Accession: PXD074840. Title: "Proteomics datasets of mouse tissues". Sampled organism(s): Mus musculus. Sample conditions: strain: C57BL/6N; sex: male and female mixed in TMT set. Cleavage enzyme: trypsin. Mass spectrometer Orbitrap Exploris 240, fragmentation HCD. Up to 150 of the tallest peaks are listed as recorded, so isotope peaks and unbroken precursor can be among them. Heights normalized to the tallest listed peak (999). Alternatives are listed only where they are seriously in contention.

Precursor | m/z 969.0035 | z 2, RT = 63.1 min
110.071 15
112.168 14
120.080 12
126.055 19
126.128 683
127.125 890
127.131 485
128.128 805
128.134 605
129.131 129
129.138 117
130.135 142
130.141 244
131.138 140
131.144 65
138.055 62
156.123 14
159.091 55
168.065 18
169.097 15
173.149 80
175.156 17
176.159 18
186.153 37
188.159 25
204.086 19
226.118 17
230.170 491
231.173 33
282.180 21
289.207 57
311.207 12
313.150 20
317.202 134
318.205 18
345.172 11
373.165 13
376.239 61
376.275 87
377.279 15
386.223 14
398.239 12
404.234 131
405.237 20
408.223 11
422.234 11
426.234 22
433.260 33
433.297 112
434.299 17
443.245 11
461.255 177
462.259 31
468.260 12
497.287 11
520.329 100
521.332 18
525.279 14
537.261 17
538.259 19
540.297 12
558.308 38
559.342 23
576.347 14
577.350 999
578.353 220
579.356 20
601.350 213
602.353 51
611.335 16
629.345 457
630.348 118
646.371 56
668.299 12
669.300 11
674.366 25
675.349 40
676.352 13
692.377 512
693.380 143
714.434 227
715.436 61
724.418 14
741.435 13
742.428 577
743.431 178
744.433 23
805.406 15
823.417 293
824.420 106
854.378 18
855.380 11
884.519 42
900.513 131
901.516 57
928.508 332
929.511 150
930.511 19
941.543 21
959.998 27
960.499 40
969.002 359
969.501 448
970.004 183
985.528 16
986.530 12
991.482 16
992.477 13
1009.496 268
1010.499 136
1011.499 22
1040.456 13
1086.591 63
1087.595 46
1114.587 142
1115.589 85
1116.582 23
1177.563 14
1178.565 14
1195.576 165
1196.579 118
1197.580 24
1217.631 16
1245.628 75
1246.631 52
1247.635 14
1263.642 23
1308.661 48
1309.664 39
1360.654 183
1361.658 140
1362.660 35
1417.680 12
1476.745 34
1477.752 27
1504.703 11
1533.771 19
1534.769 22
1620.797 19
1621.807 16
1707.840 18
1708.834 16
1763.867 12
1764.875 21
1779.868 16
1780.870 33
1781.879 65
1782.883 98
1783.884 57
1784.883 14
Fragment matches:
376.275  y1+ +K[+229.1629]
433.297  y2+ +G
520.329  y3+ +S
577.350  y4+ +G
692.377  y5+ +N[+0.9840]
823.417  y6+ +M
1009.496  y7+ +W
1195.576  y8+ +W
1308.661  y9+ +L
1476.745  y11+ +PA
1533.771  y12+ +G
1620.797  y13+ +S
317.202  b1+ +[+229.1629]-S
404.234  b2+ +S
461.255  b3+ +G
558.308  b4+ +P
629.345  b5+ +A
742.428  b6+ +L
928.508  b7+ +W
1114.587  b8+ +W
1245.628  b9+ +M
1360.654  b10+ +N[+0.9840]
1417.680  b11+ +G
1504.703  b12+ +S
559.342  y4-H2O+
674.366  y5-H2O+
675.349  y5-NH3+
805.406  y6-H2O+
991.482  y7-H2O+
1177.563  y8-H2O+
386.223  b2-H2O+
443.245  b3-H2O+
540.297  b4-H2O+
611.335  b5-H2O+
724.418  b6-H2O+
289.207  a1+
376.239  a2+
433.260  a3+
601.350  a5+
714.434  a6+
900.513  a7+
1086.591  a8+
1217.631  a9+
959.998  p-H2O++
969.002  p++
169.097  internal PA
226.118  internal GPA
282.180  internal PAL
313.150  internal SGPA
345.172  internal WW-CO
373.165  internal WW
468.260  internal PALW
159.091  imm(W)
230.170  tag ion
126.128  reporter ion
127.125  reporter ion
127.131  reporter ion
128.128  reporter ion
128.134  reporter ion
129.131  reporter ion
129.138  reporter ion
130.135  reporter ion
130.141  reporter ion
131.138  reporter ion
131.144  reporter ion
231.173  tag ion isotope
318.205  b1+ isotope
377.279  y1+ isotope
405.237  b2+ isotope
434.299  y2+ isotope
462.259  b3+ isotope
521.332  y3+ isotope
578.353  y4+ isotope
579.356  y4+ 2nd isotope
602.353  a5+ isotope
630.348  b5+ isotope
676.352  y5-NH3+ isotope
693.380  y5+ isotope
715.436  a6+ isotope
743.431  b6+ isotope
744.433  b6+ 2nd isotope
824.420  y6+ isotope
901.516  a7+ isotope
929.511  b7+ isotope
930.511  b7+ 2nd isotope
960.499  p-H2O++ isotope
969.501  p++ isotope
970.004  p++ 2nd isotope
1010.499  y7+ isotope
1011.499  y7+ 2nd isotope
1087.595  a8+ isotope
1115.589  b8+ isotope
1178.565  y8-H2O+ isotope
1196.579  y8+ isotope
1197.580  y8+ 2nd isotope
1246.631  b9+ isotope
1247.635  b9+ 2nd isotope
1309.664  y9+ isotope
1361.658  b10+ isotope
1362.660  b10+ 2nd isotope
1477.752  y11+ isotope
1534.769  y12+ isotope
1621.807  y13+ isotope
Putative peptide: [+229.1629]-SSGPALWWMN[+0.9840]GSGK[+229.1629] (confidence 99%)
PTMs: a TMT 6/10/11-plex tag on the N-terminus, deamidation on N10 and a TMT 6/10/11-plex tag on K14; Monoisotopic mass: 1935.9919 Da; Explained intensity: 93%; Cleavages seen: 13 of 13; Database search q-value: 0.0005; From protein: Acyl-coenzyme A synthetase ACSM2, mitochondrial (Acsm2, Q8K0L3); Species: Mus musculus; Measured neutral mass: 1935.992 Da